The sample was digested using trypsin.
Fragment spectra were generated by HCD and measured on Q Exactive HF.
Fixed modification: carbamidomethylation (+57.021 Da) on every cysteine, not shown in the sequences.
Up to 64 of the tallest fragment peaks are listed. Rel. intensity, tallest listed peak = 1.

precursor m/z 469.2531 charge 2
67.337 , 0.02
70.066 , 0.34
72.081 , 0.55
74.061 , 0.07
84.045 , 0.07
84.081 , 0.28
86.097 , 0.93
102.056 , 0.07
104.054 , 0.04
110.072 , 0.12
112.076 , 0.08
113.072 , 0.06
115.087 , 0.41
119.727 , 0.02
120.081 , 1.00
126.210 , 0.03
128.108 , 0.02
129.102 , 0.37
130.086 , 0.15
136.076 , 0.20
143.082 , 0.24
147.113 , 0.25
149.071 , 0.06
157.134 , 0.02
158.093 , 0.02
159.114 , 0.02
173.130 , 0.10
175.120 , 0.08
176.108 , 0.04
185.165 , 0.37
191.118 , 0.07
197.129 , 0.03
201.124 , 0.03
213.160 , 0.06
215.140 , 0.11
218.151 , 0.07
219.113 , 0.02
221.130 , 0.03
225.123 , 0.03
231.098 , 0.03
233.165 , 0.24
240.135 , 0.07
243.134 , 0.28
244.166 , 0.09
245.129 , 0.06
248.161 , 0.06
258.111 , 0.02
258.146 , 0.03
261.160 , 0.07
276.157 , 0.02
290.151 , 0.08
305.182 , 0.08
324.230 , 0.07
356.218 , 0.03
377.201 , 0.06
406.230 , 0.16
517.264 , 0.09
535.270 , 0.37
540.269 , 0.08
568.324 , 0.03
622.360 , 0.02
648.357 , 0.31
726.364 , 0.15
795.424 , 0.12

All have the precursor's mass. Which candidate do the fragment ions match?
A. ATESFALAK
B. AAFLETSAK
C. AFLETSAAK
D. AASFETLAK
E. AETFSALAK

B: AAFLETSAK.

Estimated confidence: 0.99
Labelled peaks:
120.081	F immonium
86.097	L/I immonium
115.087	a2
535.270	y5
129.102	y1-H2O
648.357	y6
84.081	K-NH3 immonium
243.134	int LE
147.113	y1
143.082	b2
233.165	int FL-CO
406.230	y4
130.086	y1-NH3
795.424	y7
215.140	int LE-CO
517.264	y5-H2O
290.151	b3
305.182	y3
218.151	y2
74.061	T immonium
84.045	E-H2O immonium
261.160	int FL
191.118	int AF-CO
102.056	E immonium
201.124	y2-NH3
225.123	int LE-H2O
231.098	int ET
219.113	int AF